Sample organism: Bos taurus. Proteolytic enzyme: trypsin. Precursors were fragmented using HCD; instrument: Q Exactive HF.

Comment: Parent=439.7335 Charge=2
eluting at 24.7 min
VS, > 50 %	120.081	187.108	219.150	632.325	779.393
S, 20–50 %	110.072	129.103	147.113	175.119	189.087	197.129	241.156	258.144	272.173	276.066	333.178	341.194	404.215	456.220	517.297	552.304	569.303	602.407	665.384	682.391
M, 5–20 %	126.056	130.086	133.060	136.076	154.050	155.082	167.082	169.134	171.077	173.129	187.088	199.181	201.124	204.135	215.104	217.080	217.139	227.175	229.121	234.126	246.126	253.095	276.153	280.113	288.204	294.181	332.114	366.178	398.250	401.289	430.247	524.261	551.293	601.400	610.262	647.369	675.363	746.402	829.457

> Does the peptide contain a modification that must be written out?
No, none.

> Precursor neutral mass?
877.452 Da = 2 × (m/z − 1.00728).

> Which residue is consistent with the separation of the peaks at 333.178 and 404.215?
The gap comes to 71.037. The residue that fits is alanine (A), residue mass 71.037.

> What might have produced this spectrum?
VFDIAGEK - firm, 99%

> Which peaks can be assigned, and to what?
y1 at 147.113; y2 at 276.153; y3 at 333.178; y4 at 404.215; y5 at 517.297; y6 at 632.325; y7 at 779.393; y1-H2O at 129.103; y1-NH3 at 130.086; y2-H2O at 258.144; a2 at 219.150; Imm-F at 120.081

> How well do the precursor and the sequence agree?
Using the theoretical m/z of 439.7345, one obtains an error of -2.4 ppm.

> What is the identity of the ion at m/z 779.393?
m/z 779.393, ion y7, the last 7 residues (FDIAGEK), charge 1+.